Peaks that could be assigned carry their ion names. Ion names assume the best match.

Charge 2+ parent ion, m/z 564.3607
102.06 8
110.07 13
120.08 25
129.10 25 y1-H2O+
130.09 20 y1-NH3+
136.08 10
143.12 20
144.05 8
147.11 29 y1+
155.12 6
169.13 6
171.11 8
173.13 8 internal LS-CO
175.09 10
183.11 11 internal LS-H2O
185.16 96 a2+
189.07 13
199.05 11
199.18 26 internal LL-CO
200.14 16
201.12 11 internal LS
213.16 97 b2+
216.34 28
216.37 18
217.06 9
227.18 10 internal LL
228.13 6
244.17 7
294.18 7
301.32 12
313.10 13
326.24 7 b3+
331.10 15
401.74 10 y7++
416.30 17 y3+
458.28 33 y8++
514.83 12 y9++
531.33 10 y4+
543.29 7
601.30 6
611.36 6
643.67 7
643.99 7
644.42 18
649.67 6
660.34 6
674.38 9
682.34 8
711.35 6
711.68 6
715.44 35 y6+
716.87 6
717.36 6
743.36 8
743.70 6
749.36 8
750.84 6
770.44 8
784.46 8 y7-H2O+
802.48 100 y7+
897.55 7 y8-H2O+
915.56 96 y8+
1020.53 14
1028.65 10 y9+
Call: VLLSALDRLK
P(correct): 0.99
Molecular formula: C51H94N14O14 | Theoretical neutral mass: 1126.7074 Da | Precursor mass error: -0.5 ppm | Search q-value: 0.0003 | Source protein: C-1-tetrahydrofolate synthase, cytoplasmic (Mthfd1, Q922D8) | Residues: 355-364 | Species: Mus musculus | Observed mass: 1126.707 Da | Order not fixed by the main ion series: A5-L6, R8-L9

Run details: The material is from Mus musculus. Experimental condition: strain: C57BL/10J; extract: SDS lysate, MED FASP LysC and trypsin digest. Enzyme: trypsin. MS instrument: Q Exactive HF | fragmentation: HCD.